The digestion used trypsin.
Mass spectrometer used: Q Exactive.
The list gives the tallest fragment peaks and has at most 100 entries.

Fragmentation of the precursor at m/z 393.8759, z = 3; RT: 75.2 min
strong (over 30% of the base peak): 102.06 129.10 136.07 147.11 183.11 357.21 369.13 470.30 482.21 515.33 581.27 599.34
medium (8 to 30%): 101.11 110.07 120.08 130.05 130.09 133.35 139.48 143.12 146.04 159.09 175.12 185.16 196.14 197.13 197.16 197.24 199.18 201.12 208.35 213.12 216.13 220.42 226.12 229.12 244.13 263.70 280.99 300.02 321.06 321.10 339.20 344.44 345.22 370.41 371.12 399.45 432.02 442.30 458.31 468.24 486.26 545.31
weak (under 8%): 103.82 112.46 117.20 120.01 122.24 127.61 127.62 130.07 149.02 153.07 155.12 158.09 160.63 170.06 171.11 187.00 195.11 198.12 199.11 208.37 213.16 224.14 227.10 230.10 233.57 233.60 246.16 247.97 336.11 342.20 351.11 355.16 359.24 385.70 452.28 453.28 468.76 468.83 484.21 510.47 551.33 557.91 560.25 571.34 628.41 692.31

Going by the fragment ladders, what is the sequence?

Since the precursor at m/z 393.8759 has charge 3+, its neutral mass is 1178.606 Da.

Stepping through the y ions from the C-terminus, beginning from water plus a proton (19.018):
y1 147.11: +128.09 = K
y2 369.13: +222.02 = C(+119.00)
y3 482.21: +113.08 = L/I
y4 581.27: +99.06 = V
Mass difference, last y ion to MH+: 598.34 = an unassigned stretch

Beginning at a proton (1.007), read the b ions from the N-terminus:
b2 244.13: +243.12 = maybe D + K, or R + S; order not shown
b3 357.21: +113.08 = L/I
b4 470.30: +113.09 = L/I
b5 599.34: +129.04 = E

Result: {243.12}LLEVLC[Cysteinyl]K, incomplete where a mass is shown. L is written for L/I.

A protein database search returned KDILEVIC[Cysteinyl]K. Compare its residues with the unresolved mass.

243.12 Da is KD, whose residues add up to 243.122.
Total: 1178.604 Da calculated, 1178.606 Da from the precursor.

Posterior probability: 0.90
Annotation: 101.11 a1; 102.06 Imm-E; 129.10 y1-H2O; 130.09 y1-NH3; 147.11 y1; 216.13 a2; 226.12 b2-H2O; 227.10 b2-NH3; 244.13 b2; 339.20 b3-H2O; 342.20 internal DIL; 351.11 y2-H2O; 357.21 b3; 369.13 y2; 442.30 a4; 452.28 b4-H2O; 470.30 b4; 482.21 y3; 571.34 a5; 581.27 y4; 599.34 b5; 692.31 y5-H2O